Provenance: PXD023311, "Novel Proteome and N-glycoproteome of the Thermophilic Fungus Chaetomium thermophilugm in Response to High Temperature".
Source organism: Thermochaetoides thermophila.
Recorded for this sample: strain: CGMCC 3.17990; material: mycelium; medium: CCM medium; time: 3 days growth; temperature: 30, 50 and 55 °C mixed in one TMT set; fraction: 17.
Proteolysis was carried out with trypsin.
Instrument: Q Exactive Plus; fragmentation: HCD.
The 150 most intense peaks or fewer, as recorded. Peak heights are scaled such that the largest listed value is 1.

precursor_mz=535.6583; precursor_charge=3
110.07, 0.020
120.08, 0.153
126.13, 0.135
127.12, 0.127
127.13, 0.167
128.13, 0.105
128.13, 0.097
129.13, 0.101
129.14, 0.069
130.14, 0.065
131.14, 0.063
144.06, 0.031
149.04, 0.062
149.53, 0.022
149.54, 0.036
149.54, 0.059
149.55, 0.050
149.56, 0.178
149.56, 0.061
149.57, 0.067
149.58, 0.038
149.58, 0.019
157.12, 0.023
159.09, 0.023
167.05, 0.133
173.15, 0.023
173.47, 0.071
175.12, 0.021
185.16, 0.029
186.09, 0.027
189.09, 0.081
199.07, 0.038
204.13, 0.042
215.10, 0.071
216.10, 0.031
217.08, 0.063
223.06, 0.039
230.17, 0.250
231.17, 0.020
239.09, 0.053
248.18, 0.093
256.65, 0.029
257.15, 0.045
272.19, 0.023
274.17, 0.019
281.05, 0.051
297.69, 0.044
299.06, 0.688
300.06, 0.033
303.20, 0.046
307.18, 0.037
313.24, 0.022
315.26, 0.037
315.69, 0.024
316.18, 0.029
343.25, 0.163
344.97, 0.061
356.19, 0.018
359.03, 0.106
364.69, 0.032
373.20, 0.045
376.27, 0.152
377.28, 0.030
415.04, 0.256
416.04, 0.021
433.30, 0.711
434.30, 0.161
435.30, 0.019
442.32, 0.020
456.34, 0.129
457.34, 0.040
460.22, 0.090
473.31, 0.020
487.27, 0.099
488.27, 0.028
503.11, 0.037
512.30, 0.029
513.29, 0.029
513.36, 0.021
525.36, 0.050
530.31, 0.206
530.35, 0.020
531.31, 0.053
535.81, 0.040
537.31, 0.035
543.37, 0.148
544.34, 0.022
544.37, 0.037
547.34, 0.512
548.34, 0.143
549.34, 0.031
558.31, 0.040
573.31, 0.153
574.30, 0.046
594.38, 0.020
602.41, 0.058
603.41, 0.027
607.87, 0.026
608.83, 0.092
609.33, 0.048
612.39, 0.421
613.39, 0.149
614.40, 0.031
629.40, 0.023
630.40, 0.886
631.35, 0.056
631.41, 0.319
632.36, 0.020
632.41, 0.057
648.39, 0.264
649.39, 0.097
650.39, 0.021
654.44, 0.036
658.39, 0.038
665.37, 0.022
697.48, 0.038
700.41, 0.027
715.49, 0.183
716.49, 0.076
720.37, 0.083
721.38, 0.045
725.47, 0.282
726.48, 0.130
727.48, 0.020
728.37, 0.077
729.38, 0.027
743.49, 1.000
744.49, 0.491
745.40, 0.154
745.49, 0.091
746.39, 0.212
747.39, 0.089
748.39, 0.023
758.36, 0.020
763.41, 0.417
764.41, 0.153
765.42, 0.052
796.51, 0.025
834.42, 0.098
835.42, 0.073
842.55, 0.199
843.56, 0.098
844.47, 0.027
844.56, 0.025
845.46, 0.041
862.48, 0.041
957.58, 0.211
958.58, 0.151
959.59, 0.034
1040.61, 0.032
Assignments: 376.27 is y1 +K[+229.1629], 433.30 is y2 +G, 547.34 is y3 +N, 274.17 is y3(2+), 648.39 is y4 +T, 763.41 is y5 +D, 862.48 is y6 +V, 343.25 is b1 +[+229.1629]-I, 456.34 is b2 +L, 543.37 is b3 +S, 630.40 is b4 +S, 743.49 is b5 +L, 842.55 is b6 +V, 957.58 is b7 +D, 530.31 is y3-NH3, 315.69 is y4-H2O(2+), 316.18 is y4-NH3(2+), 745.40 is y5-H2O, 746.39 is y5-NH3, 373.20 is y5-H2O(2+), 844.47 is y6-H2O, 845.46 is y6-NH3, 525.36 is b3-H2O, 612.39 is b4-H2O, 725.47 is b5-H2O, 1040.61 is b8-H2O, 315.26 is a1, 602.41 is a4, 715.49 is a5, 189.09 is int DT-CO, 199.07 is int DT-H2O, 215.10 is int VD, 216.10 is int TN, 217.08 is int DT, 230.17 is intact tag, 126.13 is reporter, 127.12 is reporter, 127.13 is reporter, 128.13 is reporter, 128.13 is reporter, 129.13 is reporter, 129.14 is reporter, 130.14 is reporter, 131.14 is reporter, 231.17 is intact tag iso1, 377.28 is y1 iso1, 434.30 is y2 iso1, 435.30 is y2 iso2, 457.34 is b2 iso1, 531.31 is y3-NH3 iso1, 544.37 is b3 iso1, 548.34 is y3 iso1, 549.34 is y3 iso2, 603.41 is a4 iso1, 613.39 is b4-H2O iso1, 614.40 is b4-H2O iso2, 631.41 is b4 iso1, 632.41 is b4 iso2, 649.39 is y4 iso1, 650.39 is y4 iso2, 716.49 is a5 iso1, 726.48 is b5-H2O iso1, 727.48 is b5-H2O iso2, 744.49 is b5 iso1, 745.49 is b5 iso2, 747.39 is y5-NH3 iso1, 748.39 is y5-NH3 iso2, 764.41 is y5 iso1, 765.42 is y5 iso2, 843.56 is b6 iso1, 844.56 is b6 iso2, 958.58 is b7 iso1, 959.59 is b7 iso2
Shortlist:
#1 [+229.1629]-ILSSLVDTNGK[+229.1629] [almost certain]
Mods: a TMT 6/10/11-plex tag on the N-terminus and a TMT 6/10/11-plex tag on K11
Molecular formula: C65[13C]8H127N15[15N]2O22
Calculated mass: 1603.9551 Da
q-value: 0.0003